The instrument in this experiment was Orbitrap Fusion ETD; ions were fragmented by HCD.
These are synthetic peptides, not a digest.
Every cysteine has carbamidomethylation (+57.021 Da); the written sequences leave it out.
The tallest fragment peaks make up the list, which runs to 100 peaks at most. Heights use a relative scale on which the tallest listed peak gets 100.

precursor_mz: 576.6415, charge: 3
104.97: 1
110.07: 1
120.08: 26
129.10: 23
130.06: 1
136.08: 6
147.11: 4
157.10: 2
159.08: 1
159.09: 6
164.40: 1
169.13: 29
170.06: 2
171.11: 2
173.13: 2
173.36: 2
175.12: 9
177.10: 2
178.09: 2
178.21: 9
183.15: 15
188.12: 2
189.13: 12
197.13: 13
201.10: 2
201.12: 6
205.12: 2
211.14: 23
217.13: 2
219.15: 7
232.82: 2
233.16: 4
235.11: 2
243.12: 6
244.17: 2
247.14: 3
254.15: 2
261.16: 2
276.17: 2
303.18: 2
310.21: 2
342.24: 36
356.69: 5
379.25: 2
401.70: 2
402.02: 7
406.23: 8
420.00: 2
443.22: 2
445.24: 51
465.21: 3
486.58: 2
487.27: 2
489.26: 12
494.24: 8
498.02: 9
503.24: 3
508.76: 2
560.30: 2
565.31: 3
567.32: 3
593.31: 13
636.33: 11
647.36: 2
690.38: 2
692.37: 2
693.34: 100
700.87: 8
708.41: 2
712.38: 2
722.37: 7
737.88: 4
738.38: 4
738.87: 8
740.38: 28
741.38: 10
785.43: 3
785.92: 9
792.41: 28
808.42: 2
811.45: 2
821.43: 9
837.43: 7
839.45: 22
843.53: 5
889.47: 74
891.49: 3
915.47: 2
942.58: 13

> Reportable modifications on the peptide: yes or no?
No, there is none to report.

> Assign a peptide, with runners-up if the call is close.
VFKMSFVPVGFWQR, secure, 99%

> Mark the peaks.
120.08 imm F
129.10 int(VG-28)
157.10 int(VG)
159.09 imm W
169.13 int(VP-28)
175.12 y1
188.12 b3^2
197.13 int(VP)
219.15 a2
235.11 int(SF)
247.14 b2
254.15 int(PVG)
276.17 int(FK)
303.18 y2
445.24 y7^2
465.21 int(MSFV)
489.26 y3
494.24 int(FKMS)
565.31 a5
593.31 b5
636.33 y4
693.34 y5
712.38 a6
722.37 b6-18
740.38 b6
741.38 b6 M+1
792.41 y6
811.45 a7
821.43 b7-18
839.45 b7
889.47 y7